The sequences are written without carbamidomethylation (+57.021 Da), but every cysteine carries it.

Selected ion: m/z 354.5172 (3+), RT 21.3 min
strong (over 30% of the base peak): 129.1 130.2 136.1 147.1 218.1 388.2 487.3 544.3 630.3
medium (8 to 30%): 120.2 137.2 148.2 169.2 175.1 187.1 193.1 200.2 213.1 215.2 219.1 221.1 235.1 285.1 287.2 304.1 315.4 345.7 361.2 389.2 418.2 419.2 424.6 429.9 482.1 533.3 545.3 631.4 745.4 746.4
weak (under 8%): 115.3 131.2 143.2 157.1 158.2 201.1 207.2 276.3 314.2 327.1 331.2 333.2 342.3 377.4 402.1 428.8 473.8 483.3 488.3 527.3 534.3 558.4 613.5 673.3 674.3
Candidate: VDFRNPDAK
Estimated probability: 0.99
Explained intensity: 30%
Bond coverage: 6 of 8
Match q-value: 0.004
Residues the ladder does not order: F3-R4, N5-P6
Identified fragments: 129.1 y1-H2O, 218.1 y2, 544.3 y5, 147.1 y1, 482.1 y8++, 120.2 immonium F, 424.6 y7++, 215.2 b2, 200.2 y2-H2O, 187.1 a2, 333.2 y3

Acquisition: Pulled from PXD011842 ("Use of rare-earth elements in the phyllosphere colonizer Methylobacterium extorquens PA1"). Sampled organism(s): Methylorubrum extorquens PA1. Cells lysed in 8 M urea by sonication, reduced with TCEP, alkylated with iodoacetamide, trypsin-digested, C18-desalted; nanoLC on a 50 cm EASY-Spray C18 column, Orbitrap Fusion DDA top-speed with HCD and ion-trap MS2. Sample conditions: strain: PA1; material: bacterial cells. Peptides were produced with trypsin as the protease. Mass spectrometer: Orbitrap Fusion. Fragmentation method: HCD. Expect fragment mass errors of up to 0.5 m/z.